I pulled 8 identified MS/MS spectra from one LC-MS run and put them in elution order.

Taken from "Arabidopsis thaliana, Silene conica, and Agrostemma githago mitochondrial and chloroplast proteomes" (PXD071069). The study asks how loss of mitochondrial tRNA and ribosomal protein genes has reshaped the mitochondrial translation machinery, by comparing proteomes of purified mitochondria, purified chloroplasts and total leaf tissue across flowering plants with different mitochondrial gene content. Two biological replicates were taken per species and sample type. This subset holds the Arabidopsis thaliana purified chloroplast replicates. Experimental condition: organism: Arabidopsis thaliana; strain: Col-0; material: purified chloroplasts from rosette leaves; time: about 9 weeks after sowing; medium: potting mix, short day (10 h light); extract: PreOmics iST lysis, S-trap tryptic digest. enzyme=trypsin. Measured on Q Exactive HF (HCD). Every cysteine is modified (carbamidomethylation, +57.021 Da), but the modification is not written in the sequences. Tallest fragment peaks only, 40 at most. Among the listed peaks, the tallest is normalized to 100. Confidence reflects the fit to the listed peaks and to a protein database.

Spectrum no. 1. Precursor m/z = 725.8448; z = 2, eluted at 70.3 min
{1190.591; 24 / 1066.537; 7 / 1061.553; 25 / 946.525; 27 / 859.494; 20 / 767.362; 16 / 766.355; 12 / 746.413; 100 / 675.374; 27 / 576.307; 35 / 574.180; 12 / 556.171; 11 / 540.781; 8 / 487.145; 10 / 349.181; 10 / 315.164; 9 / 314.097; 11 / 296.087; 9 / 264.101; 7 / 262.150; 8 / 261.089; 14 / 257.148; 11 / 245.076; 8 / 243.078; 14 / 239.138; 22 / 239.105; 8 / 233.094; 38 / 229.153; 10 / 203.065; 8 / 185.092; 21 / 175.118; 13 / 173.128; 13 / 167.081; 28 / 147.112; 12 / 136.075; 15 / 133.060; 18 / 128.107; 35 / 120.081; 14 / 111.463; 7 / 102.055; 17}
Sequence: EMEDSIAVNLSSR - near certain
Molecular formula: C58H99N17O24S | Observed mass: 1449.675 Da
Ions assigned:
{1190.591; 24 "y11" / 1066.537; 7 "?" / 1061.553; 25 "y10" / 946.525; 27 "y9" / 859.494; 20 "y8" / 767.362; 16 "?" / 766.355; 12 "?" / 746.413; 100 "y7" / 675.374; 27 "y6" / 576.307; 35 "y5" / 574.180; 12 "b5-H2O" / 556.171; 11 "?" / 540.781; 8 "?" / 487.145; 10 "b4-H2O" / 349.181; 10 "y3" / 315.164; 9 "int NLS" / 314.097; 11 "?" / 296.087; 9 "?" / 264.101; 7 "?" / 262.150; 8 "y2" / 261.089; 14 "b2" / 257.148; 11 "?" / 245.076; 8 "int ED" / 243.078; 14 "b2-H2O" / 239.138; 22 "?" / 239.105; 8 "?" / 233.094; 38 "a2" / 229.153; 10 "?" / 203.065; 8 "int DS" / 185.092; 21 "?" / 175.118; 13 "y1" / 173.128; 13 "?" / 167.081; 28 "?" / 147.112; 12 "?" / 136.075; 15 "?" / 133.060; 18 "?" / 128.107; 35 "?" / 120.081; 14 "?" / 111.463; 7 "?" / 102.055; 17 "a1"}

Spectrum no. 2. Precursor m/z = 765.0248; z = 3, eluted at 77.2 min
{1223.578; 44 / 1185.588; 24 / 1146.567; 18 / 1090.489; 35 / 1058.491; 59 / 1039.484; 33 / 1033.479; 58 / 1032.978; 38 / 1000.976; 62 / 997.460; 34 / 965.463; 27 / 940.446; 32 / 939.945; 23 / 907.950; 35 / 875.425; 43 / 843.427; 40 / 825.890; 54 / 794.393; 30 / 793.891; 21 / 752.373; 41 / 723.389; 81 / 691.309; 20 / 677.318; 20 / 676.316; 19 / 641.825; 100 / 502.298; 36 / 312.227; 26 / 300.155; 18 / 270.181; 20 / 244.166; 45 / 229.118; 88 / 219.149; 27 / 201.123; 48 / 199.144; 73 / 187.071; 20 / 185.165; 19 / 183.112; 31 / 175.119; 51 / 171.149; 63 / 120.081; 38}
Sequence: LDADEVM(+15.99)SGNREETLDLVDR - very likely
Molecular formula: C92H153N27O39S | Observed mass: 2292.053 Da
Ions assigned:
{1223.578; 44 "?" / 1185.588; 24 "?" / 1146.567; 18 "?" / 1090.489; 35 "y19++" / 1058.491; 59 "y19-CH4SO++" / 1039.484; 33 "?" / 1033.479; 58 "y18++ iso1" / 1032.978; 38 "y18++" / 1000.976; 62 "y18-CH4SO++" / 997.460; 34 "y17++" / 965.463; 27 "y17-CH4SO++" / 940.446; 32 "y16++ iso1" / 939.945; 23 "y16++" / 907.950; 35 "y16-CH4SO++" / 875.425; 43 "y15++" / 843.427; 40 "y15-CH4SO++" / 825.890; 54 "y14++" / 794.393; 30 "y14-CH4SO++ iso1" / 793.891; 21 "y14-CH4SO++" / 752.373; 41 "y13++" / 723.389; 81 "?" / 691.309; 20 "?" / 677.318; 20 "?" / 676.316; 19 "?" / 641.825; 100 "?" / 502.298; 36 "y4" / 312.227; 26 "?" / 300.155; 18 "b3" / 270.181; 20 "?" / 244.166; 45 "?" / 229.118; 88 "b2" / 219.149; 27 "?" / 201.123; 48 "a2" / 199.144; 73 "?" / 187.071; 20 "?" / 185.165; 19 "?" / 183.112; 31 "?" / 175.119; 51 "y1" / 171.149; 63 "?" / 120.081; 38 "?"}

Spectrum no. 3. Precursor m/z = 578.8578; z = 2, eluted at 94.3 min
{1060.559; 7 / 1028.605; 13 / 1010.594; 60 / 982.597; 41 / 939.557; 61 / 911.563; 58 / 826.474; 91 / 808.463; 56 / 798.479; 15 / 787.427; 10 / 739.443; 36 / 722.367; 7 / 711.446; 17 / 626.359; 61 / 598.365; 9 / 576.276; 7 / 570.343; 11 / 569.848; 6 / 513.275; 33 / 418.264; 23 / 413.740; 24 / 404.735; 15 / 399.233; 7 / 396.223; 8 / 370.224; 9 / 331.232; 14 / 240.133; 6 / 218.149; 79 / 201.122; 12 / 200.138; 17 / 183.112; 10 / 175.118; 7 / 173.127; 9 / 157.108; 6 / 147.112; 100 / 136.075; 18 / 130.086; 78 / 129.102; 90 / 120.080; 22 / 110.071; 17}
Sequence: RLENLLSLAK - near certain
Molecular formula: C51H93N15O15 | Observed mass: 1155.701 Da
Ions assigned:
{1060.559; 7 "?" / 1028.605; 13 "?" / 1010.594; 60 "b9" / 982.597; 41 "y9-H2O" / 939.557; 61 "b8" / 911.563; 58 "a8" / 826.474; 91 "b7" / 808.463; 56 "b7-H2O" / 798.479; 15 "a7" / 787.427; 10 "?" / 739.443; 36 "b6" / 722.367; 7 "?" / 711.446; 17 "a6" / 626.359; 61 "b5" / 598.365; 9 "a5" / 576.276; 7 "?" / 570.343; 11 "precursor-NH3++" / 569.848; 6 "precursor-H2O++" / 513.275; 33 "b4" / 418.264; 23 "y4" / 413.740; 24 "b7++" / 404.735; 15 "b7-H2O++" / 399.233; 7 "b3" / 396.223; 8 "?" / 370.224; 9 "b6++" / 331.232; 14 "y3" / 240.133; 6 "?" / 218.149; 79 "y2" / 201.122; 12 "y2-NH3" / 200.138; 17 "y2-H2O" / 183.112; 10 "?" / 175.118; 7 "?" / 173.127; 9 "?" / 157.108; 6 "?" / 147.112; 100 "y1" / 136.075; 18 "?" / 130.086; 78 "y1-NH3" / 129.102; 90 "y1-H2O" / 120.080; 22 "?" / 110.071; 17 "?"}

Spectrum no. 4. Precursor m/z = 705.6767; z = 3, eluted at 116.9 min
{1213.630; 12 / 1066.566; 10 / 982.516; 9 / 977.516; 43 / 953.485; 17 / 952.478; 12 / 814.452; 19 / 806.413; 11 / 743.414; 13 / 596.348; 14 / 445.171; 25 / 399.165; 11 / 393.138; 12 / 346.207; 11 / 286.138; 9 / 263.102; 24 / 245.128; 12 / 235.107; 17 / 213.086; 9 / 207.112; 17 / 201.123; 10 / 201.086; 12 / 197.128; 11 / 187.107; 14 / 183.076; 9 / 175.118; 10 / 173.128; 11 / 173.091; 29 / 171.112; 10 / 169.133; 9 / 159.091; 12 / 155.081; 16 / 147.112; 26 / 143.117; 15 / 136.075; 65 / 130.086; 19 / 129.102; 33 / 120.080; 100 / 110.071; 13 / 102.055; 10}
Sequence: EAFDVAYDNIYAFHLAQK - very likely
Molecular formula: C99H139N23O29 | Observed mass: 2114.008 Da
Ions assigned:
{1213.630; 12 "?" / 1066.566; 10 "?" / 982.516; 9 "?" / 977.516; 43 "y8" / 953.485; 17 "?" / 952.478; 12 "?" / 814.452; 19 "y7" / 806.413; 11 "?" / 743.414; 13 "y6" / 596.348; 14 "y5" / 445.171; 25 "b4-H2O" / 399.165; 11 "?" / 393.138; 12 "int YDN" / 346.207; 11 "y3" / 286.138; 9 "int DVA" / 263.102; 24 "int FD" / 245.128; 12 "?" / 235.107; 17 "int AY" / 213.086; 9 "?" / 207.112; 17 "int AY-CO" / 201.123; 10 "?" / 201.086; 12 "b2" / 197.128; 11 "?" / 187.107; 14 "?" / 183.076; 9 "b2-H2O" / 175.118; 10 "?" / 173.128; 11 "?" / 173.091; 29 "a2" / 171.112; 10 "int VA" / 169.133; 9 "?" / 159.091; 12 "?" / 155.081; 16 "?" / 147.112; 26 "y1" / 143.117; 15 "int VA-CO" / 136.075; 65 "imm(Y)" / 130.086; 19 "y1-NH3" / 129.102; 33 "y1-H2O" / 120.080; 100 "imm(F)" / 110.071; 13 "imm(H)" / 102.055; 10 "a1"}

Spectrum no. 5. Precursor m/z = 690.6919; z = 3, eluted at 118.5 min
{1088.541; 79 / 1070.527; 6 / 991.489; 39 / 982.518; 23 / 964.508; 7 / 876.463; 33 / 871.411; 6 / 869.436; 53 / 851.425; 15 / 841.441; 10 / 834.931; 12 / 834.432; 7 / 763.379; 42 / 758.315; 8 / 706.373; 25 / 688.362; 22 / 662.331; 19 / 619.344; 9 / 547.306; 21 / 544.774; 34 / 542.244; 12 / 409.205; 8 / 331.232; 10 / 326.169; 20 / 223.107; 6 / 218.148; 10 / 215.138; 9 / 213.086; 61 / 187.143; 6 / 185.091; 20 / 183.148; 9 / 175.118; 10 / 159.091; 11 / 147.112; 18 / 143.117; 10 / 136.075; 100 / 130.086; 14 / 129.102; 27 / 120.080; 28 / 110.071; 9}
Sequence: KFETLSYLPDLTDSELAK - near certain
Molecular formula: C94H148N20O32 | Observed mass: 2069.054 Da
Ions assigned:
{1088.541; 79 "y10" / 1070.527; 6 "y10-H2O" / 991.489; 39 "y9" / 982.518; 23 "b8" / 964.508; 7 "b8-H2O" / 876.463; 33 "y8" / 871.411; 6 "?" / 869.436; 53 "b7" / 851.425; 15 "b7-H2O" / 841.441; 10 "a7" / 834.931; 12 "?" / 834.432; 7 "?" / 763.379; 42 "y7" / 758.315; 8 "?" / 706.373; 25 "b6" / 688.362; 22 "b6-H2O" / 662.331; 19 "y6" / 619.344; 9 "b5" / 547.306; 21 "y5" / 544.774; 34 "y10++" / 542.244; 12 "int PDLTD" / 409.205; 8 "?" / 331.232; 10 "y3" / 326.169; 20 "int LPD" / 223.107; 6 "?" / 218.148; 10 "y2" / 215.138; 9 "int TL" / 213.086; 61 "int PD" / 187.143; 6 "int TL-CO" / 185.091; 20 "int PD-CO" / 183.148; 9 "?" / 175.118; 10 "?" / 159.091; 11 "?" / 147.112; 18 "y1" / 143.117; 10 "?" / 136.075; 100 "imm(Y)" / 130.086; 14 "y1-NH3" / 129.102; 27 "y1-H2O" / 120.080; 28 "imm(F)" / 110.071; 9 "?"}

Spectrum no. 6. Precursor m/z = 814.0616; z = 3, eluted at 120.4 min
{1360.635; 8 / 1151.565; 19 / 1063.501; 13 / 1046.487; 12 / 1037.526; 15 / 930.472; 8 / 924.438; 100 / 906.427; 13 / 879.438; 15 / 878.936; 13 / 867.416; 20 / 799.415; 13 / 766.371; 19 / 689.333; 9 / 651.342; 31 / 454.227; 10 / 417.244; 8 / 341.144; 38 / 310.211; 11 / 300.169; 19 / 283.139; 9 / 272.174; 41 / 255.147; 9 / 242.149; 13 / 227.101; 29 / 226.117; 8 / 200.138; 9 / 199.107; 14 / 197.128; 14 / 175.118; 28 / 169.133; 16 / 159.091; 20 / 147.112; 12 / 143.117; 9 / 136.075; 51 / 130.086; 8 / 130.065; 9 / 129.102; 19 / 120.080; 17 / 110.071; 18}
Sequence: WILQETYEPENLGTDSFLER - near certain
Molecular formula: C110H162N26O37 | Observed mass: 2439.163 Da
Ions assigned:
{1360.635; 8 "y12-NH3" / 1151.565; 19 "y10" / 1063.501; 13 "b8" / 1046.487; 12 "b8-NH3" / 1037.526; 15 "y9" / 930.472; 8 "?" / 924.438; 100 "y8" / 906.427; 13 "y8-H2O" / 879.438; 15 "?" / 878.936; 13 "?" / 867.416; 20 "y7" / 799.415; 13 "?" / 766.371; 19 "y6" / 689.333; 9 "y12++" / 651.342; 31 "y5" / 454.227; 10 "int PENL" / 417.244; 8 "y3" / 341.144; 38 "int PEN" / 310.211; 11 "?" / 300.169; 19 "b2" / 283.139; 9 "?" / 272.174; 41 "a2" / 255.147; 9 "?" / 242.149; 13 "int LQ" / 227.101; 29 "int EP" / 226.117; 8 "?" / 200.138; 9 "?" / 199.107; 14 "int EP-CO" / 197.128; 14 "?" / 175.118; 28 "y1" / 169.133; 16 "?" / 159.091; 20 "imm(W)" / 147.112; 12 "?" / 143.117; 9 "?" / 136.075; 51 "imm(Y)" / 130.086; 8 "?" / 130.065; 9 "?" / 129.102; 19 "?" / 120.080; 17 "imm(F)" / 110.071; 18 "?"}

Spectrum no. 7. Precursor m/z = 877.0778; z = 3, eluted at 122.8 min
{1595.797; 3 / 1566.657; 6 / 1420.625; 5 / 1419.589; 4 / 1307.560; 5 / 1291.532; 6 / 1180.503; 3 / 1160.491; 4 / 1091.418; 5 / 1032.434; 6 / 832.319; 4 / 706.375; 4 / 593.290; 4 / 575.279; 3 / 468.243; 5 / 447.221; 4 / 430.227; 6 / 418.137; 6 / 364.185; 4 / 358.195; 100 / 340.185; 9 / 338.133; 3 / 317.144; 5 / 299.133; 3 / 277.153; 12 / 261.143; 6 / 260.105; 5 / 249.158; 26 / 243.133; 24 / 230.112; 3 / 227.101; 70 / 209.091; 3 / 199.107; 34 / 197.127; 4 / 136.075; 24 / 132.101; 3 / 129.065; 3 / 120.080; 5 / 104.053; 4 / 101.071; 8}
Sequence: YLSTQLFQSIREECEQMQPEL - very likely
Molecular formula: C113H177N29O39S2 | Observed mass: 2628.212 Da
Ions assigned:
{1595.797; 3 "b13" / 1566.657; 6 "?" / 1420.625; 5 "?" / 1419.589; 4 "?" / 1307.560; 5 "?" / 1291.532; 6 "?" / 1180.503; 3 "?" / 1160.491; 4 "?" / 1091.418; 5 "?" / 1032.434; 6 "?" / 832.319; 4 "?" / 706.375; 4 "b6" / 593.290; 4 "b5" / 575.279; 3 "b5-H2O" / 468.243; 5 "y4-H2O" / 447.221; 4 "b4-H2O" / 430.227; 6 "int LSTQ" / 418.137; 6 "int CEQ" / 364.185; 4 "b3" / 358.195; 100 "y3" / 340.185; 9 "y3-H2O" / 338.133; 3 "?" / 317.144; 5 "int STQ" / 299.133; 3 "int STQ-H2O" / 277.153; 12 "b2" / 261.143; 6 "y2" / 260.105; 5 "int QM" / 249.158; 26 "a2" / 243.133; 24 "y2-H2O" / 230.112; 3 "int TQ" / 227.101; 70 "int PE" / 209.091; 3 "int PE-H2O" / 199.107; 34 "int PE-CO" / 197.127; 4 "?" / 136.075; 24 "imm(Y)" / 132.101; 3 "y1" / 129.065; 3 "?" / 120.080; 5 "imm(F)" / 104.053; 4 "imm(M)" / 101.071; 8 "imm(Q)"}

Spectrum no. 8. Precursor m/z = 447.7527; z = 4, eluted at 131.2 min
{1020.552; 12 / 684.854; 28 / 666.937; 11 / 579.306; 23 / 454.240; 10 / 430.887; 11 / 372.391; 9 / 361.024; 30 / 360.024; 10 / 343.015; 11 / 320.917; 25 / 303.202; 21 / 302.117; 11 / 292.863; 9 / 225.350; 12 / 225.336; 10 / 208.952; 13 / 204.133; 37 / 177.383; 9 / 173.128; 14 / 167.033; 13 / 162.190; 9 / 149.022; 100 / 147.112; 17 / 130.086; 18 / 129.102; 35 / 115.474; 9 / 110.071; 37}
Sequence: ALRLSGGDHIHAGTVVGK - very likely
Molecular formula: C77H130N26O23 | Observed mass: 1786.982 Da
Ions assigned:
{1020.552; 12 "b10" / 684.854; 28 "b14-H2O++" / 666.937; 11 "?" / 579.306; 23 "b11++" / 454.240; 10 "b9++" / 430.887; 11 "?" / 372.391; 9 "?" / 361.024; 30 "?" / 360.024; 10 "?" / 343.015; 11 "?" / 320.917; 25 "?" / 303.202; 21 "y3" / 302.117; 11 "?" / 292.863; 9 "?" / 225.350; 12 "?" / 225.336; 10 "?" / 208.952; 13 "?" / 204.133; 37 "y2" / 177.383; 9 "?" / 173.128; 14 "?" / 167.033; 13 "?" / 162.190; 9 "?" / 149.022; 100 "?" / 147.112; 17 "y1" / 130.086; 18 "y1-NH3" / 129.102; 35 "y1-H2O" / 115.474; 9 "?" / 110.071; 37 "imm(H)"}